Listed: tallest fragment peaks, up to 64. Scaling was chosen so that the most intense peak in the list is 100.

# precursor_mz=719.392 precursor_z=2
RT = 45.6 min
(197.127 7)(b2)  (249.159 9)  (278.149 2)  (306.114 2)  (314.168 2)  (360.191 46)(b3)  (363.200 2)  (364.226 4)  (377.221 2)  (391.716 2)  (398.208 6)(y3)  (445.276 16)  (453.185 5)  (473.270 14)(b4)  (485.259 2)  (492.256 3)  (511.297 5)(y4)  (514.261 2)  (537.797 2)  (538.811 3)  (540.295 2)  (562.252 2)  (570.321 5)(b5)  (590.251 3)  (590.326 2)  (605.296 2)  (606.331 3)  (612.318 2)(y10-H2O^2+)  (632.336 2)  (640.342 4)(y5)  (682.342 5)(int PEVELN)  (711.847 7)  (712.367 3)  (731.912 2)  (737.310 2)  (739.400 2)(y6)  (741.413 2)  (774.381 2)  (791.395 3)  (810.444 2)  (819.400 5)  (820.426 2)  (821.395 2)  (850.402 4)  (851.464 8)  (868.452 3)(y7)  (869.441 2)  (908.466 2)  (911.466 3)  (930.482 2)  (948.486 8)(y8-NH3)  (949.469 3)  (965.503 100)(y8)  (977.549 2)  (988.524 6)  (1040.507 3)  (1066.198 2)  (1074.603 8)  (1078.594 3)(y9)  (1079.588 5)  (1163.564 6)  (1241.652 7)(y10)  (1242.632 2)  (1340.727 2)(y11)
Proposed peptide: PVYIPEVELNHK
Estimated confidence: high
Chemical formula: C67H104N16O19
Share of listed intensity explained: 58%
Backbone bonds with an ion: 9 of 11
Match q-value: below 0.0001
Source protein: E3 ubiquitin/ISG15 ligase TRIM25 (TRIM25, Q14258)
Protein positions: 321-332

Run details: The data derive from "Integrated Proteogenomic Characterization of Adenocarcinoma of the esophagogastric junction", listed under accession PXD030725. Organism(s): Homo sapiens. Proteolysis: trypsin. Measured on autoflex.